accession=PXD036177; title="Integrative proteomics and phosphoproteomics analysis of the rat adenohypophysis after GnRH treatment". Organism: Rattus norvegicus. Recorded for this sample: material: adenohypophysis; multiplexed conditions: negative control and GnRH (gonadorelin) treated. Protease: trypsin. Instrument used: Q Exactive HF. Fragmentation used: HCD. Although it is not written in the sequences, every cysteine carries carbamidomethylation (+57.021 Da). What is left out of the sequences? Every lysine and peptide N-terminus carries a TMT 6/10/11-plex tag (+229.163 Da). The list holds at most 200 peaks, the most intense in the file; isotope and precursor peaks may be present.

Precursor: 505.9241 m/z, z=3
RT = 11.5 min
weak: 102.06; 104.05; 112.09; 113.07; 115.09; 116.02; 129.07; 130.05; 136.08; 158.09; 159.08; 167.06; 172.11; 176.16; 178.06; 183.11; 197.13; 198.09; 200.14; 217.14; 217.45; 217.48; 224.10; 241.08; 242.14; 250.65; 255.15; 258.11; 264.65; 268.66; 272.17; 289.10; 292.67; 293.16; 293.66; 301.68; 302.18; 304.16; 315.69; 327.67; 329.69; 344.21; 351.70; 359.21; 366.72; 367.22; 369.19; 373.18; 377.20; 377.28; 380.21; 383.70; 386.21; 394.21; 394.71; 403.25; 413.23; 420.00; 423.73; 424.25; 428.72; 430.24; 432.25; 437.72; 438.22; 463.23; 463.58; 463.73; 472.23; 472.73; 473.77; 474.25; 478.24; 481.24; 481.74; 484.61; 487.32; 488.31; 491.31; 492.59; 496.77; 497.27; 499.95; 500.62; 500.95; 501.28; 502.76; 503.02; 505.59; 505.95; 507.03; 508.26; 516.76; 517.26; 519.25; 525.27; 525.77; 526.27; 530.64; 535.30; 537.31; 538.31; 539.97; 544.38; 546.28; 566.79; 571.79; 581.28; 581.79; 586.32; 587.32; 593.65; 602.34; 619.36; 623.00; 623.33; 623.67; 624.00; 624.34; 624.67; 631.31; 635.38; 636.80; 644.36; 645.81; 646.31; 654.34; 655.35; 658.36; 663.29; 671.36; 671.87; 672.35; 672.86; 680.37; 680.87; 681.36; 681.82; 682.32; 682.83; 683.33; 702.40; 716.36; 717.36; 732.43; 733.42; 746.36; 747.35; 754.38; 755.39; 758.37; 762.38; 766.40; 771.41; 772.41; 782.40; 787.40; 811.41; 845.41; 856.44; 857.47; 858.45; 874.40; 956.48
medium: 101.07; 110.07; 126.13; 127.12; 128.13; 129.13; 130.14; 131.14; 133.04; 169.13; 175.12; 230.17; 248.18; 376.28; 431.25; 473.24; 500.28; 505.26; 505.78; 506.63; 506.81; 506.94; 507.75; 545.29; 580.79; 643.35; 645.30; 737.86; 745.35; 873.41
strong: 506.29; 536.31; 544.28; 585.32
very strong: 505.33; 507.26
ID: NSPGCQVASNPR (99%)
Modified residues: only the fixed ones; Calculated monoisotopic mass: 1514.7463 Da; Cleavages seen: 10 of 11; Neutral mass: 1514.750 Da; Stretches of unproven order: P3-G4
Fragment annotation: 175.12 y1; 272.17 y2; 386.21 y3; 473.24 y4; 544.28 y5; 643.35 y6; 771.41 y7; 344.21 b1; 431.25 b2; 585.32 b4; 745.35 b5; 873.41 b6; 158.09 y1-NH3; 255.15 y2-NH3; 369.19 y3-NH3; 754.38 y7-NH3; 377.20 y7-H2O++; 413.23 b2-H2O; 403.25 a2; 717.36 a5; 845.41 a6; 101.07 Q immonium; 112.09 R-NH3 immonium; 133.04 C(cam) immonium; 230.17 tag ion; 126.13 reporter ion; 127.12 reporter ion; 128.13 reporter ion; 129.13 reporter ion; 130.14 reporter ion; 131.14 reporter ion; 432.25 b2 isotope; 474.25 y4 isotope; 545.29 y5 isotope; 586.32 b4 isotope; 587.32 b4 2nd isotope; 644.36 y6 isotope; 755.39 y7-NH3 isotope; 772.41 y7 isotope; 874.40 b6 isotope
Likely interfering peptide: HGPHESSAQEPVCK [z=4] - 376.28 y1; 424.25 b2; 536.31 y2; 635.38 y3; 658.36 b4; 732.43 y4; 787.40 b5